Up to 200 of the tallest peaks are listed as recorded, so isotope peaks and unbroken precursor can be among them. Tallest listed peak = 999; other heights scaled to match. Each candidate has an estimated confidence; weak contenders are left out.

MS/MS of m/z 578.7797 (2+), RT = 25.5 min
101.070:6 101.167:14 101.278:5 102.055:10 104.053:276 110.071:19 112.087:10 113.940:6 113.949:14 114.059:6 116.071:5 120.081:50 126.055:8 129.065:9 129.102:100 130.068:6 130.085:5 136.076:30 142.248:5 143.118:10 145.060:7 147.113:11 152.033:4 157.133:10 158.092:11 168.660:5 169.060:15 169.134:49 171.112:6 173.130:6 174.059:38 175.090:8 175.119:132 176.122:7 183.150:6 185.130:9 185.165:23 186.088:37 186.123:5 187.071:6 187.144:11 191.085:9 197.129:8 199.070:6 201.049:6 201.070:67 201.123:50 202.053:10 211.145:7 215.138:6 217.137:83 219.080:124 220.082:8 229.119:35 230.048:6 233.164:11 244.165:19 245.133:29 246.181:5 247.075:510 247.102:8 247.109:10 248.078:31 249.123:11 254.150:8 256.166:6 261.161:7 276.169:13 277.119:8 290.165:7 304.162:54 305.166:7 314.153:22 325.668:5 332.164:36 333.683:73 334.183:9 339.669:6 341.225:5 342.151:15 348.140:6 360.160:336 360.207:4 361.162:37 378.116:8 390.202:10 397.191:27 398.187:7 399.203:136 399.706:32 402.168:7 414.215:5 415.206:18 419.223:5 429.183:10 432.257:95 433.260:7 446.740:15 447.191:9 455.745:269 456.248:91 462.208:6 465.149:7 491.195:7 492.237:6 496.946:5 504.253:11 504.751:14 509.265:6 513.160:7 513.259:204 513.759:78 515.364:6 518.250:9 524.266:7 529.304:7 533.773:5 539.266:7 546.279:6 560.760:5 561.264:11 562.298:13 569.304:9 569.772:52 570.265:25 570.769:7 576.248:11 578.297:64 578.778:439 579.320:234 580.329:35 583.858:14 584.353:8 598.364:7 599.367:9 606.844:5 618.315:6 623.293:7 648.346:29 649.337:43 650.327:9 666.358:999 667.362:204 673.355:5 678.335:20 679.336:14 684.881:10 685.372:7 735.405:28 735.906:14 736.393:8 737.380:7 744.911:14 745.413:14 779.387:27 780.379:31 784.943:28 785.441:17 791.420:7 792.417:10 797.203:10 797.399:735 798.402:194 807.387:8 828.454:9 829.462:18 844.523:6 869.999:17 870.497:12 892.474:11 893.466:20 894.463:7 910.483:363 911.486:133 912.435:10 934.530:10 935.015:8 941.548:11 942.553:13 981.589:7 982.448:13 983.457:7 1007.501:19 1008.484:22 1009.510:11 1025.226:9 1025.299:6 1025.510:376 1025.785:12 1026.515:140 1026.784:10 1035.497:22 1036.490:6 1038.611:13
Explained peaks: 102.06 = imm. E, 104.05 = imm. M, 112.09 = imm. R-NH3, 120.08 = imm. F, 158.09 = y_1-NH3+, 175.12 = y_1+, 176.12 = y_1+ 13C, 201.12 = internal DL-CO, 217.14 = internal LM-CO, 219.08 = a_2+, 220.08 = a_2+ 13C, 229.12 = internal DL, 245.13 = internal LM, 247.08 = b_2+, 248.08 = b_2+ 13C, 276.17 = internal FK, 290.17 = y_4++, 304.16 = y_2+, 305.17 = y_2+ 13C, 332.16 = a_3+, 333.68 = y_5++, 334.18 = y_5++ 13C, 342.15 = b_3-H2O+, 360.16 = b_3+, 361.16 = b_3+ 13C, 390.20 = y_6-H2O++, 399.20 = y_6++, 399.71 = y_6++ 13C, 432.26 = y_3+, 433.26 = y_3+ 13C, 446.74 = y_7-H2O++, 447.19 = internal DLMS, 455.75 = y_7++, 456.25 = y_7++ 13C, 491.20 = b_4+, 504.25 = y_8-H2O++, 504.75 = y_8-NH3++, 513.26 = y_8++, 513.76 = y_8++ 13C, 562.30 = y_4-NH3+, 569.77 = parent-H2O++, 570.27 = parent-NH3++, 570.77 = parent-NH3++ 13C, 578.78 = parent++, 648.35 = y_5-H2O+, 649.34 = y_5-NH3+, 666.36 = y_5+, 667.36 = y_5+ 13C, 779.39 = y_6-H2O+, 780.38 = y_6-NH3+, 797.40 = y_6+, 798.40 = y_6+ 13C, 892.47 = y_7-H2O+, 910.48 = y_7+, 911.49 = y_7+ 13C, 982.45 = b_8+, 983.46 = b_8+ 13C, 1007.50 = y_8-H2O+, 1008.48 = y_8-NH3+, 1025.51 = y_8+, 1026.52 = y_8+ 13C
Likeliest peptide: MDLMSFKER (99%)
Matched intensity: 79%
Organism: Methanococcus maripaludis
Stretches of unproven order: none
Another precursor seems to contribute: AAGHGANVIITEVNPIR, 3+, precursor 577.99. Ions: 598.36 = y_5+, 678.34 = b_8+, 791.42 = b_9+, 828.45 = y_7+, 941.55 = y_8+

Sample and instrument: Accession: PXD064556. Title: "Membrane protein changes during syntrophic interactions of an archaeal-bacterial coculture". Species listed for the study: Nitratidesulfovibrio vulgaris str. Hildenborough and Methanococcus maripaludis S2. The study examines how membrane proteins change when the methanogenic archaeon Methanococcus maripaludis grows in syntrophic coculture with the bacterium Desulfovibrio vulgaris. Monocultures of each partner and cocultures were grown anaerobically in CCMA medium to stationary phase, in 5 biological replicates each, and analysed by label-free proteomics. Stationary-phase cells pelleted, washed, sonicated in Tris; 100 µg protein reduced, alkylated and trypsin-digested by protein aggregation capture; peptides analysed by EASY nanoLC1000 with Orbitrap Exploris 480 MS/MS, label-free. Sample details: treatment: monoculture; material: whole cells; medium: CCMA medium, anaerobic, 37 °C; time: stationary phase. The protease here was trypsin. Recorded with HCD fragmentation (instrument: Orbitrap Exploris 480).